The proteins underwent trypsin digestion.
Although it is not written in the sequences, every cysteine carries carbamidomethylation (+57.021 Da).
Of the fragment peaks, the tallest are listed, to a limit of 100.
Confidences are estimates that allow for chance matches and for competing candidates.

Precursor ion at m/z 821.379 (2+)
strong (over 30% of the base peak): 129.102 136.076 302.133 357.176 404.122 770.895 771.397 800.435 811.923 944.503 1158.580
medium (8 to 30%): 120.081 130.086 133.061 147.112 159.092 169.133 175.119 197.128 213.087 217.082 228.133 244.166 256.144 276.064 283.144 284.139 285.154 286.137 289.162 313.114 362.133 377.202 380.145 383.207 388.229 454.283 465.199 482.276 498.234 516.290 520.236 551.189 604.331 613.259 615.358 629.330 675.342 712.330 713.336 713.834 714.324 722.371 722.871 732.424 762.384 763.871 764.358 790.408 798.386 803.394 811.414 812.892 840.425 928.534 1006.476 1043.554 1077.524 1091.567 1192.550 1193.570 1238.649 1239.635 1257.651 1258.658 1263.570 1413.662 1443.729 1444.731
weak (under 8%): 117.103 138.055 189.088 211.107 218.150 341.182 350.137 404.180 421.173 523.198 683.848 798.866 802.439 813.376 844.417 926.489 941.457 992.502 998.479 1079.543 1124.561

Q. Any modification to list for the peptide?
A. No, there is none to report.

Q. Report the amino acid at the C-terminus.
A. Lysine [K].

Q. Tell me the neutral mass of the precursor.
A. The value is 1640.743 Da, the product of (m/z − 1.00728) and 2.

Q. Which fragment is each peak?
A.
120.081 F immonium
129.102 y1-H2O
130.086 y1-NH3
147.112 y1
276.064 b2
377.202 y3
404.122 b3
523.198 a4
551.189 b4
604.331 y5
675.342 y11-NH3++
683.848 y11++
732.424 y6
763.871 y12++
926.489 y8-H2O
944.503 y8
1091.567 y9
1238.649 y10

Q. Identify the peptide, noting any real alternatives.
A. DCQFFPDKVQTEK, probability 90%
Probably mixed in: VPWVDDKGQVQVNR [z=2] - y1 175.119, b2 197.128, y2 289.162, b3 383.207, y3 388.229, b4 482.276, y4 516.290, y5 615.358, b6 712.330, y7 800.435, b7 840.425, y8 928.534, y9 1043.554, y10 1158.580, y11 1257.651, y12 1443.729